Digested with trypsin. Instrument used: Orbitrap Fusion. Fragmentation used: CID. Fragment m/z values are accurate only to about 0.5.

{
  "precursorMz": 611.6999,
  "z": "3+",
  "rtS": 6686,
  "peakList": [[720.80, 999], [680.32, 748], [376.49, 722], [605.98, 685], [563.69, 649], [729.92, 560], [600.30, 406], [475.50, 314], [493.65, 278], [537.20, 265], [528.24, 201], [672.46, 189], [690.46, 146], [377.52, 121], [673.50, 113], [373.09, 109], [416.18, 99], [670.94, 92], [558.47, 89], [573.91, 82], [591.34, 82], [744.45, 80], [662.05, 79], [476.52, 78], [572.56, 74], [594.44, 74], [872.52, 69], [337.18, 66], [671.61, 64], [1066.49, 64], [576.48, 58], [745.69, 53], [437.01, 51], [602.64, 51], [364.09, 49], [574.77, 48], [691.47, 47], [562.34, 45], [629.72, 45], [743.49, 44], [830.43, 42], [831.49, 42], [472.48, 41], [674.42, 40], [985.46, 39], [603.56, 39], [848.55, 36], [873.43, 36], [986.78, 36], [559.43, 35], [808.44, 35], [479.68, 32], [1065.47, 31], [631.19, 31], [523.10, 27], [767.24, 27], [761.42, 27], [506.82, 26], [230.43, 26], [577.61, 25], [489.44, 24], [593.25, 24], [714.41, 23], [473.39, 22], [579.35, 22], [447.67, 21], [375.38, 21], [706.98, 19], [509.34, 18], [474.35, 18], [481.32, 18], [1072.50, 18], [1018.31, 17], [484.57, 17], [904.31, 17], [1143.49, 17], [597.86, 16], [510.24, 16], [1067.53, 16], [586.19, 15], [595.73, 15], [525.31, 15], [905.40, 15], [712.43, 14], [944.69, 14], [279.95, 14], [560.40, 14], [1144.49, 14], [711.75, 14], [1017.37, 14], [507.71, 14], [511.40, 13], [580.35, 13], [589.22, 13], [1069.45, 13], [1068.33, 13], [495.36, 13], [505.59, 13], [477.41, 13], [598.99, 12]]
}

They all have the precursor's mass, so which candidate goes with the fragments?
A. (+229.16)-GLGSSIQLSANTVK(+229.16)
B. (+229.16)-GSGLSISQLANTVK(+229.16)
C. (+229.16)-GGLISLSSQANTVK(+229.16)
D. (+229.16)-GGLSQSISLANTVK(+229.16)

Which one? A, (+229.16)-GLGSSIQLSANTVK(+229.16). Per candidate, the matched b and y ions number 13 for A, 10 for B, 10 for C and 11 for D.

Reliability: 99%
Fragment matches: 720.80 (b13-H2O 2+), 680.32 (b12 2+), 376.49 (y1), 605.98 (p-H2O 3+), 563.69 (b10-H2O 2+), 475.50 (y2), 493.65 (b8 2+), 537.20 (b9 2+), 672.46 (y4-H2O), 690.46 (y4), 377.52 (y1 iso1), 373.09 (b6 2+), 670.94 (b12-H2O 2+), 558.47 (y3-H2O), 744.45 (b6), 476.52 (y2 iso1), 572.56 (b10 2+), 872.52 (b7), 576.48 (y3), 437.01 (b7 2+), 691.47 (y4 iso1), 743.49 (y5-H2O), 848.55 (y6), 873.43 (b7 iso1), 761.42 (y5), 577.61 (y3 iso1)